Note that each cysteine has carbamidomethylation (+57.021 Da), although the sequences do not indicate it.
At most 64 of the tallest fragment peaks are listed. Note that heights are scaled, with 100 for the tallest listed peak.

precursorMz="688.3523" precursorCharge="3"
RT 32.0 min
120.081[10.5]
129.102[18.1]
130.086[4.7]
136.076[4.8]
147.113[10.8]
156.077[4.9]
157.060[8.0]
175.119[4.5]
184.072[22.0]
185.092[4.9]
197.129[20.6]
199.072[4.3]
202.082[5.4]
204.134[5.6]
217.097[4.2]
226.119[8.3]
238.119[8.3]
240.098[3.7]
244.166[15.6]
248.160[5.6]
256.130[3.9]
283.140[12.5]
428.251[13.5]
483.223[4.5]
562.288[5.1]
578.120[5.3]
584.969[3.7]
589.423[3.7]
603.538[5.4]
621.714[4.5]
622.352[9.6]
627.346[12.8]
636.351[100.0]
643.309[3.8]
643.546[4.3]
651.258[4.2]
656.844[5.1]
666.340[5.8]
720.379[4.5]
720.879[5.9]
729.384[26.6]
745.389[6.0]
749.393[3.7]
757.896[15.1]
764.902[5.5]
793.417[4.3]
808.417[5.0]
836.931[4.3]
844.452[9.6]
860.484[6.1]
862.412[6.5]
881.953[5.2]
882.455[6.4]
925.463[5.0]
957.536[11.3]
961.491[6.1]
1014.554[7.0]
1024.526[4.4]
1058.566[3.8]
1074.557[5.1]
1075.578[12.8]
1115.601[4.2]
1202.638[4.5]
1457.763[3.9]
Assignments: none made
Top candidate: none found

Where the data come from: Material from Mus musculus was analysed. Sample conditions: material: keratinocytes; genotype: Cre-inducible TurboID-MAP3K1 transgenic. Cleavage enzyme: trypsin. Instrument: Orbitrap Eclipse, HCD.